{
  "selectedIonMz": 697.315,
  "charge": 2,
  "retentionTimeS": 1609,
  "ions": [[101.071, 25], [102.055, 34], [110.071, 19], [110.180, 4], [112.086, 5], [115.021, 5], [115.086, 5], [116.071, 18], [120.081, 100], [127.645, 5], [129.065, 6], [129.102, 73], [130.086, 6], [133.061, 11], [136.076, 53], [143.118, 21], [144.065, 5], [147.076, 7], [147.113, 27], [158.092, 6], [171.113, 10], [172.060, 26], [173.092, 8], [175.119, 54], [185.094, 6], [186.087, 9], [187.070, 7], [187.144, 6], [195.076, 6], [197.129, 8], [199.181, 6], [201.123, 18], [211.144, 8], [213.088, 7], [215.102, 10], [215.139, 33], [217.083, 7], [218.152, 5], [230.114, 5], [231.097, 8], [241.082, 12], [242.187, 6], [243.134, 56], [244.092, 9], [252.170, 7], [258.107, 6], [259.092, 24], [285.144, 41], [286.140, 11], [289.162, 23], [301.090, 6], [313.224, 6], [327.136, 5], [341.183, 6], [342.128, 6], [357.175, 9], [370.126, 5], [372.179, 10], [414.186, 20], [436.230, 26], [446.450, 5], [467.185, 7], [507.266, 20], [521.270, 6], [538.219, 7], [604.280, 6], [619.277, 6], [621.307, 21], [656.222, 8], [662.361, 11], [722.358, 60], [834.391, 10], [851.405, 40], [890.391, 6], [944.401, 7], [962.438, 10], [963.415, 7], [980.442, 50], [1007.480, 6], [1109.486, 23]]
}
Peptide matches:
* [Acetyl]-ELEEETNAFNR 0.99
Mods: acetylation on the N-terminus; Matched intensity: 57%; From protein: Septin-8 (SEPTIN8, Q92599); Organism: Homo sapiens; Precursor neutral mass: 1392.615 Da; Order taken from the database: none
Fragment annotation:
- 175.119: y1
- 289.162: y2
- 436.230: y3
- 507.266: y4
- 621.307: y5
- 722.358: y6
- 851.405: y7
- 980.442: y8
- 1109.486: y9
- 172.060: b1
- 285.144: b2
- 414.186: b3
- 158.092: y1-NH3
- 604.280: y5-NH3
- 962.438: y8-H2O
- 963.415: y8-NH3
- 144.065: a1
- 186.087: int NA
- 213.088: int ET-H2O
- 215.139: int LE-CO
- 231.097: int ET
- 241.082: int EE-H2O
- 243.134: int LE
- 259.092: int EE
- 372.179: int LEE
- 102.055: imm(E)
- 112.086: imm(R-NH3)
- 120.081: imm(F)

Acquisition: The sample was obtained from Homo sapiens. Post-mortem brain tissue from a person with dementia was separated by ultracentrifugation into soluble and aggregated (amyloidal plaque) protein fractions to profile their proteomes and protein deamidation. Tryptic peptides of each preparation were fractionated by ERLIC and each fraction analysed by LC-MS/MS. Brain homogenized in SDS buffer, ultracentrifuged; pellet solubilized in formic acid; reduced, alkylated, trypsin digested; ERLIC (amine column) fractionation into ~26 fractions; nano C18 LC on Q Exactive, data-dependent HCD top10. Proteolysis: trypsin. For these spectra the fragmentation method was HCD.